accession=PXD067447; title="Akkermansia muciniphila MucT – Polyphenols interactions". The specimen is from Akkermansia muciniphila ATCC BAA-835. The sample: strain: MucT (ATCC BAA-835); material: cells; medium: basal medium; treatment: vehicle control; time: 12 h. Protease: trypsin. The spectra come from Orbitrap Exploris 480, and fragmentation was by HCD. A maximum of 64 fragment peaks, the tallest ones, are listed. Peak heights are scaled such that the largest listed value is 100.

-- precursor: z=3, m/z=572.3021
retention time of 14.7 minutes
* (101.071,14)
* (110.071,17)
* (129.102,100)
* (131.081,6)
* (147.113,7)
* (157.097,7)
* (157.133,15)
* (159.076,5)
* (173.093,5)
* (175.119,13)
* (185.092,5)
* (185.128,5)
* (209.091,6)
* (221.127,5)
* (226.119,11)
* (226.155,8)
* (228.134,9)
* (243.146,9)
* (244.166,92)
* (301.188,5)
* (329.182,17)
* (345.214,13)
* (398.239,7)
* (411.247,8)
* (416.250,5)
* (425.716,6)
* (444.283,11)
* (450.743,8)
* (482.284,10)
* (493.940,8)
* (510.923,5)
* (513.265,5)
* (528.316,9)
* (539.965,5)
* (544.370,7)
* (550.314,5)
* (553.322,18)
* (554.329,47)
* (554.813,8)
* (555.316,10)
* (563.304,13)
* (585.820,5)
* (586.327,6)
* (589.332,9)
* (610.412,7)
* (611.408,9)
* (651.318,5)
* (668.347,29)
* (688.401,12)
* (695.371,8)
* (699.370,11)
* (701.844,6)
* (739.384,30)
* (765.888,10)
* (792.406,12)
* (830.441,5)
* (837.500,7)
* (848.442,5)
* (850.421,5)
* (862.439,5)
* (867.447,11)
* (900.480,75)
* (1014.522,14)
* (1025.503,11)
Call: ALKTFEGTQADAAHVR, 99%
PTMs: none
Molecular formula: C74H119N23O24
Theoretical neutral mass: 1713.8798 Da
Error: +2.7 ppm
Backbone bonds with an ion: 11 of 15
Order not fixed by the main ion series: A1-L2, F5-E6, G7-T8, H14-V15
Fragment annotation:
101.07	imm(Q)
110.07	imm(H)
157.13	a2
175.12	y1
185.13	b2
411.25	y3
425.72	y8-NH3^2+
482.28	y4
513.27	y10^2+
553.32	y5
651.32	y12^2+
668.35	y6
701.84	y13^2+
739.38	y7
765.89	y14^2+
830.44	b8-H2O
848.44	b8
850.42	y8-NH3
867.45	y8
1025.50	y10
Likely interfering peptide: KNPDVAELTR (2+, m/z 571.81): b2 243.15, y5 589.33, y6 688.40, y8 900.48, y9 1014.52